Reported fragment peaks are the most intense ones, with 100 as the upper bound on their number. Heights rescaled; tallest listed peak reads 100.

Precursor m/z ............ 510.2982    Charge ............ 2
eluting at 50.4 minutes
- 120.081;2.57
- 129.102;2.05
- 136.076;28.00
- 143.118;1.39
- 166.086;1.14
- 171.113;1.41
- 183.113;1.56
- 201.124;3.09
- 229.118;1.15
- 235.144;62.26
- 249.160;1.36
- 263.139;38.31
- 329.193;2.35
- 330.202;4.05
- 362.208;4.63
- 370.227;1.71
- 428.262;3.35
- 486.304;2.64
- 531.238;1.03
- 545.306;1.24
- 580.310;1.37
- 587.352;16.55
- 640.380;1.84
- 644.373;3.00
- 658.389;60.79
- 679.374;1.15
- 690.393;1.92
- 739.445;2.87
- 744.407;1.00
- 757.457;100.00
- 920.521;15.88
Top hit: VYVATRPTI
Est. probability: 99%
Chemical formula: C47H78N12O13 | Calculated mass: 1018.5811 Da | Precursor mass error: +0.7 ppm | Explained intensity: 94% | Bond coverage: 6 of 8 | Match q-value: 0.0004 | Protein match: Single-pass membrane and coiled-coil domain-containing protein 4 (SMCO4, Q9NRQ5) | Residues: 49-57 | Species: Homo sapiens | Residues the ladder does not order: P7-I9
Fragment annotation: imm Y 136.076; internal VA-CO 143.118; internal VA 171.113; a2 235.144; b2 263.139; internal ATR 329.193; y3 330.202; b3 362.208; y7-H2O^2 370.227; internal VATR 428.262; y4 486.304; y5 587.352; y6-H2O 640.380; y6 658.389; b6 690.393; y7-H2O 739.445; y7 757.457; y8 920.521

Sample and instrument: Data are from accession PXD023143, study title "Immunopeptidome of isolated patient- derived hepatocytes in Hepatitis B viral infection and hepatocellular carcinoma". Organism: Homo sapiens. Sample details: extract: HLA-I bound peptides (immunoprecipitation). No digest: the peptides were measured without adding a protease. The peptide ions were fragmented by HCD; the mass spectrometer was Orbitrap Fusion Lumos.